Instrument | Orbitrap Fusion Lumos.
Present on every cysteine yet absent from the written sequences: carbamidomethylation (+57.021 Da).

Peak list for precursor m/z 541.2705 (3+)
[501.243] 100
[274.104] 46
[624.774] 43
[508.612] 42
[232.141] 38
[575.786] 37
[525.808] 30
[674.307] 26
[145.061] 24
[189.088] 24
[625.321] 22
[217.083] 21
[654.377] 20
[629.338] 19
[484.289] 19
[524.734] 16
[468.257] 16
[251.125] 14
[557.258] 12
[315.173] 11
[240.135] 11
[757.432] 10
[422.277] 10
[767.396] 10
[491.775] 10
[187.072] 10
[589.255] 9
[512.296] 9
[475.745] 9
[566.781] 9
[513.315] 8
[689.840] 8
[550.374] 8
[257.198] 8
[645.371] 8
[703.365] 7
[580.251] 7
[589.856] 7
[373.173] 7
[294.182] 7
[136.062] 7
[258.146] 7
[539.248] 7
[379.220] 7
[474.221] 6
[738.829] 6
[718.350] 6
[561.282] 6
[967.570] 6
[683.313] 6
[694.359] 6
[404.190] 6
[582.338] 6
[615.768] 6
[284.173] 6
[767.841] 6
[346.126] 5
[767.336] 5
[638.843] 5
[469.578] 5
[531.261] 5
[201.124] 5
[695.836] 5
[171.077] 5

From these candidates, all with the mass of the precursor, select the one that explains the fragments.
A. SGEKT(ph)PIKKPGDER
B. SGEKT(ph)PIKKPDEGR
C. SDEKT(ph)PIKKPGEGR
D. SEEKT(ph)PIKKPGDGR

Answer D: SEEKT(ph)PIKKPGDGR.

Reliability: confident, 99%
Fragment matches: 189.088: a2+ | 217.083: b2+ | 232.141: y2+ | 240.135: int EK-H2O | 251.125: y5++ | 257.198: int KK | 258.146: int EK | 315.173: y6++ | 346.126: b3+ | 379.220: y7++ | 404.190: y4+ | 474.221: b4+ | 484.289: y9++ | 501.243: y5+ | 508.612: p-H3PO4+++ | 512.296: b9-H3PO4++ | 525.808: y10-H3PO4++ | 557.258: b5-H3PO4+ | 561.282: b9++ | 589.856: y11-H3PO4++ | 629.338: y6+ | 638.843: y11++ | 654.377: y12-H3PO4++ | 694.359: y12-H2O++ | 695.836: b12++ | 703.365: y12++ | 757.432: y7+ | 767.396: b7-H3PO4+ | 967.570: y9+